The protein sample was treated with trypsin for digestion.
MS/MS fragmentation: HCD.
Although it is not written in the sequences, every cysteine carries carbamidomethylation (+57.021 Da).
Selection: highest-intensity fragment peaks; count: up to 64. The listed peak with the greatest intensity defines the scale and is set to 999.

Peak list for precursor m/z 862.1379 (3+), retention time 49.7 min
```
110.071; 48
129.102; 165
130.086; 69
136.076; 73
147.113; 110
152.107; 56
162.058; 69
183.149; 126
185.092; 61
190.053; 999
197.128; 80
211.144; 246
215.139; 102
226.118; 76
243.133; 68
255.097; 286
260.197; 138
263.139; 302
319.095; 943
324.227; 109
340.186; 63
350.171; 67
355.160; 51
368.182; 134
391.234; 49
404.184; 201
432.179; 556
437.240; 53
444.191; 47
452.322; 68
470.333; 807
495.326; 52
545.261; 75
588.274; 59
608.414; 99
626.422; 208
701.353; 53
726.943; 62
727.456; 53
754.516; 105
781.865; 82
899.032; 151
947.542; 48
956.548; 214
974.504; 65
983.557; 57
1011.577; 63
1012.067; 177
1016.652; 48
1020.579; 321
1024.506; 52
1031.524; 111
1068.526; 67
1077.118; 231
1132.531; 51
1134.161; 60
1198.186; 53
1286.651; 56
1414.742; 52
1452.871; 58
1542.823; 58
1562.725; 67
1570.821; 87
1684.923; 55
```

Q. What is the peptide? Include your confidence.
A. (+42.01)-M(+15.99)ELIQDTSRPPLEYVKGVPLIK (confident, 99%)

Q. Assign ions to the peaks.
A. 129.102 (y1-H2O+); 130.086 (y1-NH3+); 136.076 (immonium Y); 147.113 (y1+); 162.058 (a1+); 183.149 (int PL-CO); 190.053 (b1+); 197.128 (int VP); 211.144 (int PL); 215.139 (int EL-CO); 243.133 (int EL); 255.097 (b2-CH4SO+); 260.197 (y2+); 263.139 (int YV); 319.095 (b2+); 324.227 (int PLI); 340.186 (int PLE); 368.182 (b3-CH4SO+); 391.234 (int YVK); 404.184 (a3+); 432.179 (b3+); 437.240 (int PPLE); 452.322 (y4-H2O+); 470.333 (y4+); 545.261 (b4+); 626.422 (y6+); 726.943 (y13++); 754.516 (y7+); 899.032 (y16++); 947.542 (y17-H2O++); 956.548 (y17++); 1011.577 (y18-H2O++); 1012.067 (y18-NH3++); 1016.652 (y9+); 1020.579 (y18++); 1068.526 (b9-CH4SO+); 1077.118 (y19++); 1132.531 (b9+); 1198.186 (y21++); 1452.871 (y13+)

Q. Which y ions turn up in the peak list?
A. y1, y2, y4, y6, y7, y9, y13, y16, y17, y18, y19 and y21.

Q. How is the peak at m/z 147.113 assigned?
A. The peak at m/z 147.113 is assigned to y1+, which represents the last residue (K), charge 1+.